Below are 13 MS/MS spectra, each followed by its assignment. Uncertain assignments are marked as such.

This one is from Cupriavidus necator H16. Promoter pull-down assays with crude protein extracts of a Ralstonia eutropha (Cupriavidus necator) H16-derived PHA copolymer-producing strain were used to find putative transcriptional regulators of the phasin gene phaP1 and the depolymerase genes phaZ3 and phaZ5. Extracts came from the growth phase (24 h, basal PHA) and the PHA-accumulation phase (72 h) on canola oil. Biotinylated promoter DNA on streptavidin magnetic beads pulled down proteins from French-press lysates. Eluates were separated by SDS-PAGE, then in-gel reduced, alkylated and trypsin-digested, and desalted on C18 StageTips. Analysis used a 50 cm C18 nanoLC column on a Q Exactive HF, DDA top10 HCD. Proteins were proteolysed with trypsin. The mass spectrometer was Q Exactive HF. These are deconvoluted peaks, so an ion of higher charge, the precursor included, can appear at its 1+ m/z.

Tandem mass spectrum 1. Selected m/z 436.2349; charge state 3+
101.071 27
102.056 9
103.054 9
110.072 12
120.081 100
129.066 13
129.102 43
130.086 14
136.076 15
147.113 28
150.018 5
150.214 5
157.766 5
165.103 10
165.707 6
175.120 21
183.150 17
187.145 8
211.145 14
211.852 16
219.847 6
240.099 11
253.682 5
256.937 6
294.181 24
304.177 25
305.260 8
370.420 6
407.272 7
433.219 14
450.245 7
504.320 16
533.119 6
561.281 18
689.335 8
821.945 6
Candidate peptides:
1) RFQ(+0.98)QQNPLFK: 95%
Marked peaks: immonium Q 101.07 | immonium F 120.08 | y1-H2O 129.10 | y1-NH3 130.09 | y1 147.11 | PL-CO internal 183.15 | PL internal 211.15 | y2 294.18 | b2 304.18 | b3 433.22 | y4 504.32 | b4 561.28 | b5 689.34

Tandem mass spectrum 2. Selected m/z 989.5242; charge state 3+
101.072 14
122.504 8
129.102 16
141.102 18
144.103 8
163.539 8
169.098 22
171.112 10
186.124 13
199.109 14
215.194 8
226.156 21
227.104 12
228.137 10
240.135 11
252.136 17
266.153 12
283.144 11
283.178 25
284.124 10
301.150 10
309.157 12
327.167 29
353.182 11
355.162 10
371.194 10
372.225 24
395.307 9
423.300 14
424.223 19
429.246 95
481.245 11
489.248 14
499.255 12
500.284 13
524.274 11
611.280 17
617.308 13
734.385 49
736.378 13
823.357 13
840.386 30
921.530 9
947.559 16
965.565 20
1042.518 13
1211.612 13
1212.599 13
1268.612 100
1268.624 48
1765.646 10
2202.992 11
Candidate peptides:
1) APATTPLLVTPPGGPTQVPEGAQQSAAPK(+57.02)Q: 40%
Marked peaks: immonium Q 101.07 | a2 141.10 | b2 169.10 | b3 240.14 | PPG internal 252.14 | PEG internal 284.12 | PPGG internal 309.16 | PTQ internal 327.17 | TPPG internal 353.18 | PEGA internal 355.16 | PATT internal 371.19 | PLLV internal 423.30 | b5-H2O 424.22 | y3 429.25 | y4 500.28 | PEGAQQ internal 611.28 | b10-H2O 947.56 | b10 965.57 | y12 1268.62

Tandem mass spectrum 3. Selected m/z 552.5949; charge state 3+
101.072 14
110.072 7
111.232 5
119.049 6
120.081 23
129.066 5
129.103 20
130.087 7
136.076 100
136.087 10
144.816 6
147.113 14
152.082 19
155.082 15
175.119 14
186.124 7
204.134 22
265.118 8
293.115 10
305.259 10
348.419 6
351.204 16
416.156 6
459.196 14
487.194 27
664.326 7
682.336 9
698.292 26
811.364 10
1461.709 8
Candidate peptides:
1) (+42.01)-HSGYPGGIYETTFGK: 85%
Marked peaks: immonium H 110.07 | immonium F 120.08 | y1-H2O 129.10 | y1-NH3 130.09 | immonium Y 136.08 | y1 147.11 | a1 152.08 | PG internal 155.08 | y2-H2O 186.12 | y2 204.13 | YE-CO internal 265.12 | YE internal 293.12 | y3 351.20 | a4 459.20 | b4 487.19 | y6-H2O 664.33 | y6 682.34 | b7 698.29 | b8 811.36

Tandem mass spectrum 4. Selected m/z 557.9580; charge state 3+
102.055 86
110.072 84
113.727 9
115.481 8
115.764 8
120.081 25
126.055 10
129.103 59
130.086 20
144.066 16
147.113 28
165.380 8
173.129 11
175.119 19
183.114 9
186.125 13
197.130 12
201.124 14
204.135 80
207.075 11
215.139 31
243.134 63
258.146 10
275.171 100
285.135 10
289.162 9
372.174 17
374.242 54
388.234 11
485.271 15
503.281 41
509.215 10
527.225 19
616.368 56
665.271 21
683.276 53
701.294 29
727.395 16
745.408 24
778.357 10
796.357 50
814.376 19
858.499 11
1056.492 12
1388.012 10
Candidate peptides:
1) (+42.01)-EAFHSSILELEVAGK: 85%
Marked peaks: immonium E 102.06 | immonium H 110.07 | immonium F 120.08 | y1-H2O 129.10 | y1-NH3 130.09 | a1 144.07 | y1 147.11 | SI-CO internal 173.13 | SI-H2O internal 183.11 | y2-H2O 186.13 | SI internal 201.12 | y2 204.14 | LE-CO internal 215.14 | LE internal 243.13 | y3-NH3 258.15 | y3 275.17 | FH internal 285.14 | ELE internal 372.17 | y4 374.24 | y5-H2O 485.27 | y5 503.28 | b4-H2O 509.22 | b4 527.23 | y6 616.37 | b6-H2O 683.28 | b6 701.29 | y7-H2O 727.40 | y7 745.41 | b7-H2O 796.36 | b7 814.38 | y8 858.50 | b9 1056.49

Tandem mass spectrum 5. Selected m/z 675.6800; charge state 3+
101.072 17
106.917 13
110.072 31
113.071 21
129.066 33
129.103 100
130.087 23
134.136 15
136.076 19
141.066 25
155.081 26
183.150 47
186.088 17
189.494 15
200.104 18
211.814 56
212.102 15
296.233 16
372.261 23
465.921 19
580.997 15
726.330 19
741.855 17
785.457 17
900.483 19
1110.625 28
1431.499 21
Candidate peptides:
1) AGAGTN(+0.98)GVNATPLDVAENPKK: 75%
2) AGAGTNGVN(+0.98)ATPLDVAENPKK: 15%
Marked peaks, taking the likeliest candidate: a2 101.07 | b2 129.07 | y1-H2O 129.10 | y1-NH3 130.09 | GAG internal 186.09 | b3 200.10 | y3 372.26 | y7 785.46 | y8 900.48 | y10 1110.63

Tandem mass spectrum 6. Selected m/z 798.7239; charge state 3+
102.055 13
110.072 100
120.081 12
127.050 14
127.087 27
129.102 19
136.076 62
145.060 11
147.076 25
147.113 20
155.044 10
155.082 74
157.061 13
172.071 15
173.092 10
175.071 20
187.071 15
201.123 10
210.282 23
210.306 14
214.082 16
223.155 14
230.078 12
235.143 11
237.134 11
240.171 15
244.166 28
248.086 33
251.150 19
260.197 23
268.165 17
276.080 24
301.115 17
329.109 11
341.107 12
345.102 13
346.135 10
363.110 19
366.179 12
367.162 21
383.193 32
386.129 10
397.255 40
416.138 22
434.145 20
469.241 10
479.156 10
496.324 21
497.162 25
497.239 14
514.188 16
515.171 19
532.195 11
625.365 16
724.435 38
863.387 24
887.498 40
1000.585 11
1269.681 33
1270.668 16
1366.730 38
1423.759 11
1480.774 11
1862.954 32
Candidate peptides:
1) SSGNGEPGIN(+0.98)GGPPGDLYVEVHIK: 90%
Marked peaks: immonium E 102.06 | immonium H 110.07 | SG-H2O internal 127.05 | PG-CO internal 127.09 | y1-H2O 129.10 | immonium Y 136.08 | SG internal 145.06 | a2 147.08 | y1 147.11 | PG internal 155.08 | b2-H2O 157.06 | GN internal 172.07 | b2 175.07 | GE internal 187.07 | b3-H2O 214.08 | HI-CO internal 223.16 | N(+0.98)GG internal 230.08 | VH internal 237.13 | HI internal 251.15 | y2 260.20 | PGI internal 268.17 | NGE internal 301.12 | b4-NH3 329.11 | b4 346.14 | EVH internal 366.18 | PPGD internal 367.16 | PGIN(+0.98) internal 383.19 | b5-NH3 386.13 | y3 397.26 | y4 496.32 | b6-H2O 514.19 | b6-NH3 515.17 | b6 532.20 | y5 625.37 | y6 724.44 | y7 887.50 | y8 1000.59 | y11 1269.68 | y12 1366.73 | y13 1423.76 | y14 1480.77 | y18 1862.95

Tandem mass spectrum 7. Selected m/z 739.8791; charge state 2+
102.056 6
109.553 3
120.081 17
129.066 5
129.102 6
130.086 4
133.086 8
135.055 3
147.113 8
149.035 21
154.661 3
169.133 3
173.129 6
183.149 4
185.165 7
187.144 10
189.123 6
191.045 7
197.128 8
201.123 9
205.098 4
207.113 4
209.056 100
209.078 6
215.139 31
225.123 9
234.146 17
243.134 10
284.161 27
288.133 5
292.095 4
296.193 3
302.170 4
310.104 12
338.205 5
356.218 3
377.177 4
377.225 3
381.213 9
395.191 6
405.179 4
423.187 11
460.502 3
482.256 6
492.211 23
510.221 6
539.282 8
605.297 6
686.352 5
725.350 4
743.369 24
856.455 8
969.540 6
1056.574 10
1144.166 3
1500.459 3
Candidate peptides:
1) GETLSLIGFGTFSK with a sodium ion in place of a proton (+21.982 Da) (unlocalised): 90%
Marked peaks: immonium F 120.08 | y1-H2O 129.10 | y1-NH3 130.09 | y1 147.11 | LS-CO internal 173.13 | TL-CO internal 187.14 | b2-H2O 191.05 | TL-H2O internal 197.13 | LS internal 201.12 | GF internal 205.10 | b2 209.06 | TL internal 215.14 | y2 234.15 | TLS-H2O internal 284.16 | b3-H2O 292.10 | TLS internal 302.17 | b3 310.10 | y3 381.21 | a4 395.19 | b4-H2O 405.18 | b4 423.19 | y4 482.26 | b5-H2O 492.21 | b5 510.22 | y5 539.28 | b6-H2O 605.30 | y6 686.35 | y7 743.37 | y8 856.46 | y9 969.54 | y10 1056.57

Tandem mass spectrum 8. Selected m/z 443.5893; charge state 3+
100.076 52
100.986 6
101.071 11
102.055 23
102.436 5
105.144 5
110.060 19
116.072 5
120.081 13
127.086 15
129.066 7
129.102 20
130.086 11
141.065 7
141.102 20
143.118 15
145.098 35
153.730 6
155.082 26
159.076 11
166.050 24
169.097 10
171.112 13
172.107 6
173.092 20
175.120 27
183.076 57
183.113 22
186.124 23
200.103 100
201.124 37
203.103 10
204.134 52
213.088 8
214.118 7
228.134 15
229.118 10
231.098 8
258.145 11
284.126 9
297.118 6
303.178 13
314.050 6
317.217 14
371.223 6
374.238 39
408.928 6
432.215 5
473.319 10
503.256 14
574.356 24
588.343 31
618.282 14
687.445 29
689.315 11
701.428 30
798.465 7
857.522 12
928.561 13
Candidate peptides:
1) ATEVAGVIDK(+57.02)IR: 70%
Marked peaks: immonium E 102.06 | a2 145.10 | b2-H2O 155.08 | b2 173.09 | y1 175.12 | b3-H2O 284.13 | y3 473.32 | y4 588.34 | y5 701.43 | y7 857.52 | y8 928.56

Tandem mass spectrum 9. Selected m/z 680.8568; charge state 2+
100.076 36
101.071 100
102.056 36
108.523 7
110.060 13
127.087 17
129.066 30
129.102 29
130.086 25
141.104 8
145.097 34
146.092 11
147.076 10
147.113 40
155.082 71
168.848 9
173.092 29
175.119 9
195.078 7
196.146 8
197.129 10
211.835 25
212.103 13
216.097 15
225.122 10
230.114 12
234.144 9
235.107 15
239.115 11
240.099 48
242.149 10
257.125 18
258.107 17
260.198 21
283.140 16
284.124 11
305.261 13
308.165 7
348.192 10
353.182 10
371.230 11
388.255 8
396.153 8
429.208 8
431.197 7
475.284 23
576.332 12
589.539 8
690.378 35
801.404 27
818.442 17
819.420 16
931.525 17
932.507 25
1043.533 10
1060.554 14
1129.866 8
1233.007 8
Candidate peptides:
1) ATQQLQ(+0.98)NTSQLK: 95%
Marked peaks: immonium Q 101.07 | y1-H2O 129.10 | y1-NH3 130.09 | a2 145.10 | y1 147.11 | b2-H2O 155.08 | b2 173.09 | TQ-H2O internal 212.10 | NT internal 216.10 | TQ internal 230.11 | QL internal 242.15 | QQ internal 257.13 | y2 260.20 | b3-H2O 283.14 | b3-NH3 284.12 | y3-NH3 371.23 | y3 388.26 | b4 429.21 | y4 475.28 | y5 576.33 | y6 690.38 | y7-H2O 801.40 | y7 819.42 | y8 932.51 | y9-NH3 1043.53 | y9 1060.55

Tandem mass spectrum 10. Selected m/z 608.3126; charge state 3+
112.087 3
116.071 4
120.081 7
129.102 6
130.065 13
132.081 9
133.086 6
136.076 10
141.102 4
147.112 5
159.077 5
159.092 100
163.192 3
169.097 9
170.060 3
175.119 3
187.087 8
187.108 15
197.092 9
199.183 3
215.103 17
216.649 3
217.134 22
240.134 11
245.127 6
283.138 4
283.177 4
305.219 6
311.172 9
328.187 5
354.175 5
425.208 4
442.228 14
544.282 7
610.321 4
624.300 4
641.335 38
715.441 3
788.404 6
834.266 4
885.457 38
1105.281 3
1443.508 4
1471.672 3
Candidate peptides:
1) (+42.01)-TALNPAAAWPFPTGNRP: 90%
Marked peaks: immonium R-NH3 112.09 | y1 116.07 | immonium F 120.08 | PA-CO internal 141.10 | TG internal 159.08 | immonium W 159.09 | PA internal 169.10 | a2 187.11 | b2-H2O 197.09 | b2 215.10 | PF-CO internal 217.13 | PAA internal 240.13 | PF internal 245.13 | NPA internal 283.14 | PAAA internal 311.17 | b3 328.19 | NPAA internal 354.18 | b4-NH3 425.21 | b4 442.23 | y5 544.28 | b6 610.32 | y6 641.34 | y7 788.40 | y8 885.46

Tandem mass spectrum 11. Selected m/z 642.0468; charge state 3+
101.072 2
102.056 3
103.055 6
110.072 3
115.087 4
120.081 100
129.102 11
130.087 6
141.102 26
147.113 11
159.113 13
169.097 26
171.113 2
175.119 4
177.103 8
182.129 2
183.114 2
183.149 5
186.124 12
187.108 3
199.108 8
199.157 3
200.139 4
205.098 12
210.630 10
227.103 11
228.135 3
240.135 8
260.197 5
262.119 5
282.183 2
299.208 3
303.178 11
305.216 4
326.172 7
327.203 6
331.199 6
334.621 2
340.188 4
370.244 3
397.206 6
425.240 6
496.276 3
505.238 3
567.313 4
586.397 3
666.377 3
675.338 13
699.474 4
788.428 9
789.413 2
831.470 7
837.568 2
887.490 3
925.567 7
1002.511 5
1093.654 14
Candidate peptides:
1) (+57.02)-FGGSLAKIPAPELGAVVIK: 25%
2) FGGSLAK(+57.02)IPAPELGAVVIK: 10%
The doubt is over which residue is modified.
Marked peaks, taking the likeliest candidate: immonium E 102.06 | immonium F 120.08 | y1-H2O 129.10 | y1-NH3 130.09 | y1 147.11 | a1 177.10 | b1 205.10 | GAV internal 228.14 | y2 260.20 | b2 262.12 | IPA internal 282.18 | GAVV internal 327.20 | PEL internal 340.19 | PELG internal 397.21 | PELGAV internal 567.31 | y6 586.40 | y7 699.47 | b8 831.47 | y9 925.57 | y11 1093.65

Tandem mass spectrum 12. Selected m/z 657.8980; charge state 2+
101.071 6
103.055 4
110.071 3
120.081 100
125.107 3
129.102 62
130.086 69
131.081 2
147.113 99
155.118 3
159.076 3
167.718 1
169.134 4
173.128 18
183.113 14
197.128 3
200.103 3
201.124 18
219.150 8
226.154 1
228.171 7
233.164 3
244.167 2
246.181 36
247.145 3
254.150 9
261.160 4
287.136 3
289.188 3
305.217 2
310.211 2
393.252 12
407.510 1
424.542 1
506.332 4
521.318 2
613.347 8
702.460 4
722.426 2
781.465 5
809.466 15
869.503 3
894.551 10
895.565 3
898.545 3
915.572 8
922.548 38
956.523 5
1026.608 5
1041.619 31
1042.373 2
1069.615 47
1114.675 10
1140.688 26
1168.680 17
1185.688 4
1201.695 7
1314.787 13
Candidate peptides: unidentified

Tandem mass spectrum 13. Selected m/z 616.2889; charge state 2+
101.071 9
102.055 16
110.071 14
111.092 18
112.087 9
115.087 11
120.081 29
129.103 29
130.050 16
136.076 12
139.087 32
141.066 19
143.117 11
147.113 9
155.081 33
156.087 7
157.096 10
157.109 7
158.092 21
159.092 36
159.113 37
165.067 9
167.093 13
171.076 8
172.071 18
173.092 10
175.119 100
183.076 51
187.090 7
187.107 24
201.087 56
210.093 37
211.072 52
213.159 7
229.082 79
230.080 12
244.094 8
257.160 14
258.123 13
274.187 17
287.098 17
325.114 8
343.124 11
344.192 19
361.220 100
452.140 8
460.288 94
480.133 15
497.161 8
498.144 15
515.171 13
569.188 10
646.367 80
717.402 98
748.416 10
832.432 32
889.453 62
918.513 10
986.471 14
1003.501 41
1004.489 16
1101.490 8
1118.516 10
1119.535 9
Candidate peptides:
1) (+42.01)-ADNGDAWVSVR: 85%
Marked peaks: immonium R-NH3 112.09 | y1-H2O 157.11 | y1-NH3 158.09 | immonium W 159.09 | VS-CO internal 159.11 | NG internal 172.07 | y1 175.12 | VS internal 187.11 | a2 201.09 | b2-H2O 211.07 | b2 229.08 | GDA internal 244.09 | y2-NH3 257.16 | AW internal 258.12 | y2 274.19 | DNG internal 287.10 | b3-H2O 325.11 | b3 343.12 | y3-NH3 344.19 | y3 361.22 | y4 460.29 | b5-H2O 497.16 | b5-NH3 498.14 | b5 515.17 | b6-NH3 569.19 | y5 646.37 | y6 717.40 | y7 832.43 | y8 889.45 | y9-NH3 986.47 | y9 1003.50 | y10-NH3 1101.49 | y10 1118.52